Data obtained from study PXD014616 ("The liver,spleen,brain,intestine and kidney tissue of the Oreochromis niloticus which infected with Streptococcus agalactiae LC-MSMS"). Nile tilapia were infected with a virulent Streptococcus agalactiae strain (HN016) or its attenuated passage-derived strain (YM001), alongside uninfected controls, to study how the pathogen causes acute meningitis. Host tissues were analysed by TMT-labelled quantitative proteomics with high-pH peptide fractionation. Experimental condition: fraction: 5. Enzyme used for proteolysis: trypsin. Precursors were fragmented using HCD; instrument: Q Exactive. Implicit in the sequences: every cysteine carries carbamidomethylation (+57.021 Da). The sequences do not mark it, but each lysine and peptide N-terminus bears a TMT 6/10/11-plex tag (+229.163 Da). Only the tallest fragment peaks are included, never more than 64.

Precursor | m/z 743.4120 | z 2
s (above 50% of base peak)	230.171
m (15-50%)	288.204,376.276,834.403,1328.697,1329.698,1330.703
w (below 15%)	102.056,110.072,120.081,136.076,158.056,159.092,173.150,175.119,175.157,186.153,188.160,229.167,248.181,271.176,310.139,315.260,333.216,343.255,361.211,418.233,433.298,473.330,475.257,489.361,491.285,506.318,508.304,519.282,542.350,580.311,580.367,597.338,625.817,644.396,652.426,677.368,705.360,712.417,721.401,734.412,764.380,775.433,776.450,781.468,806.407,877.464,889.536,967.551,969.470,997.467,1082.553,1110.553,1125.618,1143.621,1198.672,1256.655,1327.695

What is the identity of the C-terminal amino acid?
That is lysine (K).

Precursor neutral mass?
The m/z less the proton mass (1.00728), all multiplied by 2, is 1484.809 Da.

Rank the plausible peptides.
MGTWEYIK - very high

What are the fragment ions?
102.06 (immonium E) | 136.08 (immonium Y) | 159.09 (immonium W) | 230.17 (whole tag) | 333.22 (a1+) | 361.21 (b1+) | 376.28 (y1+) | 418.23 (b2+) | 489.36 (y2+) | 491.29 (a3+) | 519.28 (b3+) | 652.43 (y3+) | 677.37 (a4+) | 705.36 (b4+) | 734.41 (p-H2O++) | 781.47 (y4+) | 806.41 (a5+) | 834.40 (b5+) | 967.55 (y5+) | 969.47 (a6+) | 997.47 (b6+) | 1082.55 (a7+) | 1110.55 (b7+) | 1125.62 (y7+)